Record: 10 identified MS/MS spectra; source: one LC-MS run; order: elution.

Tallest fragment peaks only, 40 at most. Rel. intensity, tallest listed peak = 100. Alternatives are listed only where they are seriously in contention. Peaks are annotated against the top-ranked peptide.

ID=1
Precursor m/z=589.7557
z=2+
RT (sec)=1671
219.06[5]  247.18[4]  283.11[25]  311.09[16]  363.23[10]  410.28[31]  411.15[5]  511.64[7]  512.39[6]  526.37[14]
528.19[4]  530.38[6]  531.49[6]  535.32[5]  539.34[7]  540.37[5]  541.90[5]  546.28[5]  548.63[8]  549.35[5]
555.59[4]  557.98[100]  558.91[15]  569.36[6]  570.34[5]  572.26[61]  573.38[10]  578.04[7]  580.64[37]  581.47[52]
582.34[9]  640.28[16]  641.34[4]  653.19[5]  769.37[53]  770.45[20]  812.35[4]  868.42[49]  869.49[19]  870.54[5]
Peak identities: y3+ +SEK at 363.23, y4+ +Y at 526.37, y5+ +N at 640.28, y6+ +E at 769.37, y7+ +V at 868.42, b2+ +M(+15.99)Y at 311.09, b3+ +V at 410.28, b4+ +E at 539.34, b5+ +N at 653.19, a2+ at 283.11, parent-H2O++ at 580.64, b3+ isotope at 411.15, y5+ isotope at 641.34, y6+ isotope at 770.45, y7+ isotope at 869.49
First choice: M(+15.99)YVENYSEK
Assignment confidence: 0.99
PTMs: oxidation on M1; Precursor mass error: +0.6 ppm

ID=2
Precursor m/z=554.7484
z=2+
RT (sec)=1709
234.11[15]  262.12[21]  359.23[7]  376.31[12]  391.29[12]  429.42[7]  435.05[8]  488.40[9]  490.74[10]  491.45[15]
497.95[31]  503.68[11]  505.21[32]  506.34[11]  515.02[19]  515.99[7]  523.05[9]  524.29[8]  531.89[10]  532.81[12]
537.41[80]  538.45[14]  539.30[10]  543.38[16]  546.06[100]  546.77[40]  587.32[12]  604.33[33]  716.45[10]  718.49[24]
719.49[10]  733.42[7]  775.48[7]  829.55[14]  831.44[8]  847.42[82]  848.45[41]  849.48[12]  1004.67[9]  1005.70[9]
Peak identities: y3+ +DNK at 376.31, y5+ +VE at 604.33, y6+ +N at 718.49, y7+ +E at 847.42, y8++ +F at 497.95, b2+ +NF at 262.12, b3+ +E at 391.29, b6+ +NVE at 733.42, y3-NH3+ at 359.23, b6-NH3+ at 716.45, b7-NH3+ at 831.44, a2+ at 234.11, y4+ or b4+ at 505.21, b5-NH3+ or y5-NH3+ at 587.32, parent-H2O++ at 546.06, y6+ isotope at 719.49
First choice: NFENVEDNK
Assignment confidence: 0.99
PTMs: none; Precursor mass error: -0.9 ppm

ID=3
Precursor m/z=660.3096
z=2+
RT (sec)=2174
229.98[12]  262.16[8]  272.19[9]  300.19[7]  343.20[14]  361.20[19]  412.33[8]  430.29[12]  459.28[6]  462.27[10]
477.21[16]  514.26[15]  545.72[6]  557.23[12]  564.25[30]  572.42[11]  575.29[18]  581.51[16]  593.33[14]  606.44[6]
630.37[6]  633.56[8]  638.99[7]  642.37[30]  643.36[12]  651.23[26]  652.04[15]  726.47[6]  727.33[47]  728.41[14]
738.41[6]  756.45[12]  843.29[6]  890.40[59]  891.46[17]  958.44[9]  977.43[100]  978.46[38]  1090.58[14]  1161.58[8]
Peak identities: y4+ at 477.21, y5+ +S at 564.25, y6+ +Y at 727.33, y7+ +Y at 890.40, y8+ +S at 977.43, y9+ +L at 1090.58, y9++ at 545.72, y10+ +A at 1161.58, y10++ at 581.51, b3+ +SAA at 229.98, b4+ +L at 343.20, b5+ +S at 430.29, b6+ +Y at 593.33, b7+ +Y at 756.45, b8+ +S at 843.29, b9+ +D at 958.44, y4-H2O+ at 459.28, y10-H2O++ at 572.42, b5-H2O+ at 412.33, b6-H2O+ at 575.29, b7-H2O+ at 738.41, parent-H2O++ at 651.23, y6+ isotope at 728.41, y7+ isotope at 891.46, y8+ isotope at 978.46
First choice: SAALSYYSDTNK
Assignment confidence: 0.99
PTMs: none; Precursor mass error: +0.4 ppm

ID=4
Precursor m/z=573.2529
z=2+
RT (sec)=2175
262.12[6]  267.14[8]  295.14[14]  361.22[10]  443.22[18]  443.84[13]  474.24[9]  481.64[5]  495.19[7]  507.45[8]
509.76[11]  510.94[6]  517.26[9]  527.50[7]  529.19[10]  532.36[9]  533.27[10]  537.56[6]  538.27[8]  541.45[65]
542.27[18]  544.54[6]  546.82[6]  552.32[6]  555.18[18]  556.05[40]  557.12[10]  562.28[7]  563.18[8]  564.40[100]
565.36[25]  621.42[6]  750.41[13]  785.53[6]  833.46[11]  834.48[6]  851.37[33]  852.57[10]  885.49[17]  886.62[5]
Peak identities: y3+ +ADR at 361.22, y4+ +I at 474.24, y5+ +M(+15.99) at 621.42, y6+ +E at 750.41, y7+ +T at 851.37, b2+ +M(+15.99)F at 295.14, b6+ at 785.53, y7-H2O+ at 833.46, a2+ at 267.14, parent-H2O++ at 564.40
First choice: M(+15.99)FTEM(+15.99)IADR
Assignment confidence: 0.99
PTMs: oxidation on M1 and oxidation on M5; Precursor mass error: +1.7 ppm

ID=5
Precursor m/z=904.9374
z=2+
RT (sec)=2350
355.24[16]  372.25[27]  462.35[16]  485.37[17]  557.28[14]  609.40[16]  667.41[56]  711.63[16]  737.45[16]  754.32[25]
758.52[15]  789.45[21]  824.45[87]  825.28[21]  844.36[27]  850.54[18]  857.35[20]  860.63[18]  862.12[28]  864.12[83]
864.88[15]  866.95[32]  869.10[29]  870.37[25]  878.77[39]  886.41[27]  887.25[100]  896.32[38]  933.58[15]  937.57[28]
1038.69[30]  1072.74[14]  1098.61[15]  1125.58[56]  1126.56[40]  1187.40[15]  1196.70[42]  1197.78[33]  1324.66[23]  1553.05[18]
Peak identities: y4+ at 462.35, y5+ +M(+15.99) at 609.40, y6+ +Q at 737.45, y7+ +S at 824.45, y8+ +I at 937.57, y9+ +T at 1038.69, y10+ +S at 1125.58, y11+ +A at 1196.70, y12+ +Q at 1324.66, b4+ at 372.25, b5+ +L at 485.37, b11+ at 1072.74, b4-NH3+ at 355.24, b7-NH3+ at 667.41, parent-H2O++ at 896.32, y7+ isotope at 825.28, y10+ isotope at 1126.56, y11+ isotope at 1197.78
First choice: QGADLQASTISQM(+15.99)EVSK
Assignment confidence: 0.99
PTMs: oxidation on M13; Precursor mass error: -1.1 ppm

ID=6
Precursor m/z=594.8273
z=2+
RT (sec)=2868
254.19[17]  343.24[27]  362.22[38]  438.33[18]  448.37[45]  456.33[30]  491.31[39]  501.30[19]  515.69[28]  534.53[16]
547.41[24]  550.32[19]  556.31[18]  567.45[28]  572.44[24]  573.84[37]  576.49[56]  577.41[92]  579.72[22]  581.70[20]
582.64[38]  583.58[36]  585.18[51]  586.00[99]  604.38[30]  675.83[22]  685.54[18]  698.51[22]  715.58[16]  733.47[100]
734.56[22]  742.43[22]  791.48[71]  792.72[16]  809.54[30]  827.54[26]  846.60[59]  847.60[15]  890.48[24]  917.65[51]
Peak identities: y3+ +SQK at 362.22, y4+ +E at 491.31, y5+ +L at 604.38, y6+ +E at 733.47, y7+ +I at 846.60, y8+ +A at 917.65, b4+ at 343.24, b5+ +I at 456.33, b7+ +EL at 698.51, b8+ +E at 827.54, b3-H2O+ at 254.19, b5-H2O+ at 438.33, b6-H2O+ at 567.45, b8-H2O+ at 809.54, parent-H2O++ at 586.00, y6+ isotope at 734.56, y7+ isotope at 847.60
First choice: ASIAIELESQK
Assignment confidence: 0.99
PTMs: none; Precursor mass error: +0.2 ppm

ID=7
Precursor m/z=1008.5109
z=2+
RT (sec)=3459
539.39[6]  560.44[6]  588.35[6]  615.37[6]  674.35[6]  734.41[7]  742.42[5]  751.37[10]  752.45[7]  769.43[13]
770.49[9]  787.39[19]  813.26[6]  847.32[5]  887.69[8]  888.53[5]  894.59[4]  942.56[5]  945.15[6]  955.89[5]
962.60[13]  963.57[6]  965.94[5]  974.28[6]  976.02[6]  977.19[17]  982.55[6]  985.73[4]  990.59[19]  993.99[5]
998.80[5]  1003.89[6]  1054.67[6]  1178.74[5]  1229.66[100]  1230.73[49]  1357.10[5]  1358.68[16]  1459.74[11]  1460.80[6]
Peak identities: y7+ at 734.41, y8+ +I at 847.32, y9+ +D at 962.60, y12+ +PGL at 1229.66, y12++ at 615.37, y13+ +E at 1358.68, y14+ +T at 1459.74, y17++ +INS at 887.69, b7+ at 787.39, b10+ +PGL at 1054.67, y6-H2O+ at 588.35, b5-H2O+ at 539.39, b7-H2O+ at 769.43, y9+ isotope at 963.57, y12+ isotope at 1230.73, y14+ isotope at 1460.80
First choice: EIINSTEPGLDIQVGSTDK
Assignment confidence: 0.90
PTMs: none; Precursor mass error: +0.7 ppm

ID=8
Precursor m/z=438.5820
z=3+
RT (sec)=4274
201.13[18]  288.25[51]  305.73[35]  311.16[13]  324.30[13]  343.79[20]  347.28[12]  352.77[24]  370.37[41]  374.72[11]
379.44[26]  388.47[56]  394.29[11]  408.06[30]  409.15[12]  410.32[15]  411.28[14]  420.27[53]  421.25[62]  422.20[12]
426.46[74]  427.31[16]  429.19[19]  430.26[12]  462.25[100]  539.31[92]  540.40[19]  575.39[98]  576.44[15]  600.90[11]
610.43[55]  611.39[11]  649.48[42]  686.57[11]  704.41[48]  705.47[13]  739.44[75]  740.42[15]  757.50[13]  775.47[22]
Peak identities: y3+ +SLK at 347.28, y4+ +D at 462.25, y5+ +I at 575.39, y5++ at 288.25, y6+ +E at 704.41, y6++ at 352.77, y7+ +A at 775.47, y7++ at 388.47, b5+ at 539.31, b6+ +A at 610.43, b6++ at 305.73, b7+ +E at 739.44, b7++ at 370.37, y7-H2O+ at 757.50, y7-H2O++ at 379.44, b5+ isotope at 540.40, y5+ isotope at 576.44, b6+ isotope at 611.39, y6+ isotope at 705.47, b7+ isotope at 740.42
First choice: NPTIIAEIDSLK
Assignment confidence: 0.99
PTMs: none; Precursor mass error: +0.3 ppm

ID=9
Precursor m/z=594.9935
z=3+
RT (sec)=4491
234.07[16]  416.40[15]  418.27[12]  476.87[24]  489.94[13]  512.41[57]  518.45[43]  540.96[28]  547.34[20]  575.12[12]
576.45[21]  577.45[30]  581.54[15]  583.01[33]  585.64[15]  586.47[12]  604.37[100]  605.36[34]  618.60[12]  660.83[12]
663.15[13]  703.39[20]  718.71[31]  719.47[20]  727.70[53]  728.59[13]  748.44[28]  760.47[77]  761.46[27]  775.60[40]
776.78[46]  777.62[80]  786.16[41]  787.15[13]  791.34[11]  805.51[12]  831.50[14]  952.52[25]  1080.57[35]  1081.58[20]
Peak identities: y2+ +SK at 234.07, y4+ +AI at 418.27, y5+ +E at 547.34, y6+ +G at 604.37, y7+ +V at 703.39, y8+ +G at 760.47, y9+ +A at 831.50, y9++ at 416.40, y10++ +F at 489.94, y11++ +G at 518.45, y12++ +L at 575.12, y16++ at 786.16, b7+ at 748.44, b8+ +G at 805.51, b9+ +F at 952.52, b9++ at 476.87, b10++ +A at 512.41, b11+ +G at 1080.57, b11++ at 540.96, b15++ at 718.71, b16++ +I at 775.60, b12-H2O++ at 581.54, y6+ isotope at 605.36, y8+ isotope at 761.46, b11+ isotope at 1081.58
First choice: VLSTYALGFAGVGEAISK
Assignment confidence: 0.99
PTMs: none; Precursor mass error: +1.3 ppm

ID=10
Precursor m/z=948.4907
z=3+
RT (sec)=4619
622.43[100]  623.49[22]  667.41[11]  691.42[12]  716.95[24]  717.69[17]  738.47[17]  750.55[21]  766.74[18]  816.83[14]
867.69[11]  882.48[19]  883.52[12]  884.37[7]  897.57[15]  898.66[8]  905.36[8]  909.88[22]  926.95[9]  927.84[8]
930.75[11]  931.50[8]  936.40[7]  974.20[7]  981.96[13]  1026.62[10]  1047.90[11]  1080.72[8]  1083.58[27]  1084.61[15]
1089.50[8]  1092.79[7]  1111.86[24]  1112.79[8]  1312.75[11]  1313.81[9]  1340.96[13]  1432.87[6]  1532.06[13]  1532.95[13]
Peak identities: y6+ at 622.43, y7+ +Q at 750.55, y8+ +F at 897.57, y9+ +E at 1026.62, y10+ +G at 1083.58, y12+ +TQ at 1312.75, y18++ at 981.96, y21++ +AGS at 1089.50, b6+ at 667.41, b7+ +A at 738.47, b9+ +GS at 882.48, b11+ +PL at 1092.79, b14+ +LNL at 1432.87, b14++ at 716.95, b15+ +V at 1532.06, b15++ at 766.74, b18++ +TQG at 909.88, b19++ +E at 974.20, b20++ +F at 1047.90, b21++ +Q at 1111.86, y16-H2O++ at 867.69, y6+ isotope at 623.49, b9+ isotope at 883.52, y8+ isotope at 898.66, y10+ isotope at 1084.61, y12+ isotope at 1313.81, b15+ isotope at 1532.95
First choice: NPNDLLAGSPLLNLVTQGEFQPGSSFK
Assignment confidence: 0.90
PTMs: none; Precursor mass error: +0.1 ppm

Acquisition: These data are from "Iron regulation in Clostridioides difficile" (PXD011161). In terms of species, the sample is from Clostridioides difficile 050-P50-2011. The study examines how Clostridioides difficile adapts to iron limitation and what role the ferric uptake regulator Fur plays, using transcriptomics, proteomics and metabolomics. Wild type and a fur mutant were grown in minimal medium with low (0.2 µM) or high (15 µM) iron and harvested in exponential phase. Cells lysed by sonication in urea/thiourea/CHAPS buffer, acetone precipitation, SDS-PAGE with lanes cut into 10 slices, in-gel trypsin digestion; nanoLC (self-packed C18, 80 min acetic acid/acetonitrile gradient) on an Orbitrap Elite. Protease for the digest: trypsin. Note that the data were acquired on LTQ Orbitrap Elite with CID fragmentation. Fragment tolerance: 0.5 m/z.